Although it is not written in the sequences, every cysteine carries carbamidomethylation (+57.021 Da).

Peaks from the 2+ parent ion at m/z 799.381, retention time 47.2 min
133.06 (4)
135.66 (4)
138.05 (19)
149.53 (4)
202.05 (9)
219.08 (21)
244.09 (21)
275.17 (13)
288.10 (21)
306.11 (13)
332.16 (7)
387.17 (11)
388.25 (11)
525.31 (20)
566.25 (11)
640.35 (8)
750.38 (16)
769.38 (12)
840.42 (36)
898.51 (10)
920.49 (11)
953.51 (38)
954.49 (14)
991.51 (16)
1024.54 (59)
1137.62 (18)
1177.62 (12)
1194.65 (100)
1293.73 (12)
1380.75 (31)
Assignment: DQPYIEYDWLQK, about even, 55%; else something unlisted, about even, 45%
Precursor neutral mass: 1596.747 Da
Matched peaks: 244.09 (b2), 275.17 (y2), 388.25 (y3)

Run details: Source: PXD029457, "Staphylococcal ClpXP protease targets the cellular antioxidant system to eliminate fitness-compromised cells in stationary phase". Biological source: Staphylococcus aureus. For digestion, trypsin was used. What were the spectra measured on? Orbitrap Fusion Lumos.